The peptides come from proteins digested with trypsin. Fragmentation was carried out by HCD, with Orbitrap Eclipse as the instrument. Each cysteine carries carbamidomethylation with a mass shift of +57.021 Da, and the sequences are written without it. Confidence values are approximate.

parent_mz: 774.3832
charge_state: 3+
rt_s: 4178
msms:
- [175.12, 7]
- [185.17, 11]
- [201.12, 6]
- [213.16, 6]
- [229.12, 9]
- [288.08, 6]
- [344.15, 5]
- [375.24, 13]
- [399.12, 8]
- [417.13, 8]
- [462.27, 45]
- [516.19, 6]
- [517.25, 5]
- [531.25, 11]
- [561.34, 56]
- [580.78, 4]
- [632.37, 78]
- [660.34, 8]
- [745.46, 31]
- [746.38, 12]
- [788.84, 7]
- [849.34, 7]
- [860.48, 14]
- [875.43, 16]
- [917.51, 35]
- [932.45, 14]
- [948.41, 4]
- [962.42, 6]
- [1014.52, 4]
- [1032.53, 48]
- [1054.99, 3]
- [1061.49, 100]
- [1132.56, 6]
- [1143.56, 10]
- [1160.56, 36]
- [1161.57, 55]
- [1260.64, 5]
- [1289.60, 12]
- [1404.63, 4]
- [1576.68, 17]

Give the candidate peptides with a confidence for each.
VIDRFDEGEVEDGDLAVSSIR - high

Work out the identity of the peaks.
175.12 -> y1+, 185.17 -> a2+, 201.12 -> int. SI, 213.16 -> b2+, 229.12 -> int. ID, 288.08 -> int. DGD, 344.15 -> int. VED, 375.24 -> y3+, 417.13 -> int. EDGD, 462.27 -> y4+, 531.25 -> b9++, 561.34 -> y5+, 580.78 -> b10++, 632.37 -> y6+, 745.46 -> y7+, 746.38 -> b6+, 788.84 -> b14++, 860.48 -> y8+, 875.43 -> b7+, 917.51 -> y9+, 932.45 -> b8+, 1014.52 -> y10-H2O+, 1032.53 -> y10+, 1054.99 -> y19++, 1061.49 -> b9+, 1132.56 -> a10+, 1143.56 -> y11-H2O+, 1160.56 -> b10+, 1161.57 -> y11+, 1260.64 -> y12+, 1289.60 -> b11+, 1404.63 -> b12+, 1576.68 -> b14+

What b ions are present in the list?
b2, b6, b7, b8, b9, b10, b11, b12 and b14.

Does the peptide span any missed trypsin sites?
Cleavage was missed after R4, for a total of 1.

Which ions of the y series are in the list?
y1, y3, y4, y5, y6, y7, y8, y9, y10, y11, y12 and y19.